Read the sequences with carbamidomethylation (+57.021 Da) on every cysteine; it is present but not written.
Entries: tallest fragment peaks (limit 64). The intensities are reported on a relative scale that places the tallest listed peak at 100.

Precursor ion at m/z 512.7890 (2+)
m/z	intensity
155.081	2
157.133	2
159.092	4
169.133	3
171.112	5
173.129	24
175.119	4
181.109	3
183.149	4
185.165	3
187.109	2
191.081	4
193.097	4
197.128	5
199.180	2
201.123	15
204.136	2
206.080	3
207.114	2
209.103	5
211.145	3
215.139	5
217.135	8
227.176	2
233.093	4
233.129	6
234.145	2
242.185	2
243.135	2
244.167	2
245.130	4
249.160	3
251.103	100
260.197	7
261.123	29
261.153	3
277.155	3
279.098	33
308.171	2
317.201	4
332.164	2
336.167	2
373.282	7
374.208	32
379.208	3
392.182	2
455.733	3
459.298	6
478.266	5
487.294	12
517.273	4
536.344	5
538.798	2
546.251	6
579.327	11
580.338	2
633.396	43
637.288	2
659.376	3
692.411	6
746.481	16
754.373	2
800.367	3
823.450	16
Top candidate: DYLPYIIK (confidence 99%)
Calculated monoisotopic mass: 1023.5641 Da
Mass error: -0.6 ppm
Bonds covered: 5 of 7
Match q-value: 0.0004
Protein: ADP-L-glycero-D-manno-heptose-6-epimerase (rfaD, O66675)
Residues: 299-306
Observed mass: 1023.563 Da
Fragment annotation:
a(2)	251.103
y(5)	633.396
b(2)	279.098
internal-YLP	374.208
internal-PY	261.123
y(6)	746.481
internal-LPYI	487.294
y(2)	260.197
y(3)	373.282
internal-PY-CO	233.129
y(4)	536.344
y(5)^2	317.201
internal-LP-CO	183.149
internal-YL	277.155
internal-LP	211.145
internal-YL-CO	249.160
internal-II	227.176
internal-II-CO	199.180
b(3)	392.182
y(2)-H2O	242.185

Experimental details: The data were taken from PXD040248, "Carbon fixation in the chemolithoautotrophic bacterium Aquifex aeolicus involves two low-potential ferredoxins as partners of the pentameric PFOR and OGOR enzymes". Taxon: Aquifex aeolicus. Conditions of this sample: strain: VF5; material: cells; medium: SME mineral medium with thiosulfate under H2/CO2; time: late exponential phase; extract: total protein extract (5% SDS), S-Trap digestion. Cleavage enzyme: trypsin. The instrument was Q Exactive, and the fragmentation method was HCD.